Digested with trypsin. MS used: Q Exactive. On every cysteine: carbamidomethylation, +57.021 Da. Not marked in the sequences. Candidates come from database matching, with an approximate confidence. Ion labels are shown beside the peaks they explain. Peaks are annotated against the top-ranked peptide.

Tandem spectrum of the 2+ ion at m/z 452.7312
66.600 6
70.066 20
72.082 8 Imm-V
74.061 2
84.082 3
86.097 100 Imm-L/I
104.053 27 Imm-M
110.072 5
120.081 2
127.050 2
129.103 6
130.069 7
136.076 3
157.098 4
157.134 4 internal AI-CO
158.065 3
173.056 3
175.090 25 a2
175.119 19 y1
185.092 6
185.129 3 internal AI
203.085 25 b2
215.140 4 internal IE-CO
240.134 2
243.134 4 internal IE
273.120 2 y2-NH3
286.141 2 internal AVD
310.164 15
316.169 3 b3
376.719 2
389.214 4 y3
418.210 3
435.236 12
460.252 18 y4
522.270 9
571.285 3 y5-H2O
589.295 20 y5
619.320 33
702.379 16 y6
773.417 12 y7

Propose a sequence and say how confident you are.
MAIEAVDR
Probability: 99%

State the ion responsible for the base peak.
The identity of the m/z 86.097 peak is Imm-L/I: the immonium ion of leucine or isoleucine.